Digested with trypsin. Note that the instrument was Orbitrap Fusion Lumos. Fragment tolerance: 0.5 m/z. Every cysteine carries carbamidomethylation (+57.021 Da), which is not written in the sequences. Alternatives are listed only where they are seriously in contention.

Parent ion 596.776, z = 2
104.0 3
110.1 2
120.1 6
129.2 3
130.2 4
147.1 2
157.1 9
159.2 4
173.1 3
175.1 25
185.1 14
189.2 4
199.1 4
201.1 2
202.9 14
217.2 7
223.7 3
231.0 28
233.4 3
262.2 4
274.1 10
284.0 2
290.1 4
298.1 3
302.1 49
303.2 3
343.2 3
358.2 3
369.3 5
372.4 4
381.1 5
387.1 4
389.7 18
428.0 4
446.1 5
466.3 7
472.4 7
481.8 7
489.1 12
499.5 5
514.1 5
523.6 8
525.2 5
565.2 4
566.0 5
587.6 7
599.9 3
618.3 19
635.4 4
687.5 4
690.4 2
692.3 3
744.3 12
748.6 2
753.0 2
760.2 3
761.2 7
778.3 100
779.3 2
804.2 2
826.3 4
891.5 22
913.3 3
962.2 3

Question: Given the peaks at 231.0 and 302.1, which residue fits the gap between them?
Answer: Gap: 71.1 | Match: alanine (A) | Residue mass: 71.0

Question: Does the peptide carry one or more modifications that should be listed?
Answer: No modifications to list.

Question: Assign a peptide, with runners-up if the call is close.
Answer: DDAICEWKR [99%]

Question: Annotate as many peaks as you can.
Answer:
157.1  y1-H2O
159.2  Imm-W
175.1  y1
202.9  a2
231.0  b2
274.1  a3
284.0  b3-H2O
302.1  b3
303.2  y2
389.7  y5^2+
489.1  y3
618.3  y4
778.3  y5
779.3  y5 isotope
891.5  y6